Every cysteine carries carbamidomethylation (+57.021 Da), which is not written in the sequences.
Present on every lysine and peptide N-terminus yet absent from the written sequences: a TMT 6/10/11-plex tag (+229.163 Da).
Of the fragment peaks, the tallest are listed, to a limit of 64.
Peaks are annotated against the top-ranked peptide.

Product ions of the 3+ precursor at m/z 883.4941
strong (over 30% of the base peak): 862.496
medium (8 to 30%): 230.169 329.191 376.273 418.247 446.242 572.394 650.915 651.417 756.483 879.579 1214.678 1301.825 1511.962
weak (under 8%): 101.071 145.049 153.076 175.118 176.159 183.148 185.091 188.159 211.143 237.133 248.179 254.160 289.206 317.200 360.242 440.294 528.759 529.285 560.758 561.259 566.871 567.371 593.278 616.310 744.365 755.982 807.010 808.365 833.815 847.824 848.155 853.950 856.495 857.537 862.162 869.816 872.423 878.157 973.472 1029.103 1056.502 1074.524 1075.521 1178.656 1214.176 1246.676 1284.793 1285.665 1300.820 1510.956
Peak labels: y1 (376.273), y3 (572.394), y6 (879.579), y6 2+ (440.294), y8 2+ (566.871), y10 (1300.820), y10 2+ (650.915), y12 (1510.956), y12 2+ (755.982), b1 (317.200), b2 (446.242), b3 (593.278), b5 (808.365), b4-CH4SO (616.310), b5-CH4SO (744.365), b6-CH4SO (872.423), b7-CH4SO (973.472), b8-CH4SO (1074.524), a1 (289.206), a2 (418.247), p-CH4SO 3+ (862.162), imm(Q) (101.071), cleaved tag (230.169), y8 2+ isotope (567.371), y10 2+ isotope (651.417), b8-CH4SO isotope (1075.521)
Leading candidate: SEM(ox)SQQTTPIPAPRPPLPVK [confident, 99%]
Modified residues: oxidation on M3
Calculated mass: 2647.4773 Da
Precursor mass error: -6.4 ppm
Intensity explained: 42%
Protein match: Phosphatidylinositol 3,4,5-trisphosphate 5-phosphatase 1 (Inpp5d, Q9ES52)
Protein positions: 1132-1151
Residues whose order the peaks leave open: S4-Q5, Q6-T8, P9-I10, P11-A12, P13-R14, P15-L17, P18-V19

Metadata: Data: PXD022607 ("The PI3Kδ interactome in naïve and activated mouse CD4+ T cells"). Sample origin: Mus musculus. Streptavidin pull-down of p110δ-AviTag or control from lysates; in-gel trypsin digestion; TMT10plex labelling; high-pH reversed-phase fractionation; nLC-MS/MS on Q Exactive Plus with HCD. Experimental condition: material: CD4+ T cell blasts; extract: streptavidin affinity purification; mixed: p110δ-AviTag vs control pull-down, unstimulated vs TCR-stimulated. The protease used was trypsin. Run on Q Exactive Plus, fragmented with HCD.